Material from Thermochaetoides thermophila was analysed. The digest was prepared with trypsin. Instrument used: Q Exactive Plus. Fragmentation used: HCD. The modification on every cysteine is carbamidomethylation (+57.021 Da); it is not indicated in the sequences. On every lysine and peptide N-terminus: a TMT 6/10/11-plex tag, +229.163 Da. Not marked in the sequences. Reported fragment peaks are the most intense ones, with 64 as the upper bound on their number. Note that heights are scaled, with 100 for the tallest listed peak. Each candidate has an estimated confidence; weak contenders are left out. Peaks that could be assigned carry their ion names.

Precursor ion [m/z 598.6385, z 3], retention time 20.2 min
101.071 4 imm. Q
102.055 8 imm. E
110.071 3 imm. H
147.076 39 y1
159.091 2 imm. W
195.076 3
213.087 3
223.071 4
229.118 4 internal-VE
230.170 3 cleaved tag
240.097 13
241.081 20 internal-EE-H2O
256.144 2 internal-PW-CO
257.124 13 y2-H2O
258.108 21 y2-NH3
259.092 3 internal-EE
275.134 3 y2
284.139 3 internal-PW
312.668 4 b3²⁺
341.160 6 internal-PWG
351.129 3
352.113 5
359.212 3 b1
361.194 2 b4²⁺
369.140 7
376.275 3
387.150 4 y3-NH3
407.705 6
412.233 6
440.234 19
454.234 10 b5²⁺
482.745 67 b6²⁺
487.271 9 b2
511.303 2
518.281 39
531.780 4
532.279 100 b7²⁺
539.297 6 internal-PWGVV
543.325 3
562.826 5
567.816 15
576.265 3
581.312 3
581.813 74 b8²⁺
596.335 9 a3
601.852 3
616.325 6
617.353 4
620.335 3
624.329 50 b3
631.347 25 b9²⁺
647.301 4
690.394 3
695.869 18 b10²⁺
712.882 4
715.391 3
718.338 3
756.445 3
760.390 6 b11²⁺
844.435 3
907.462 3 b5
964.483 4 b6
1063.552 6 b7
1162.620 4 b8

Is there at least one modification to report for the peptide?
Modifications to report: none.

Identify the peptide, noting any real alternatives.
EQHPWGVVVEEQQ (confidence 0.99)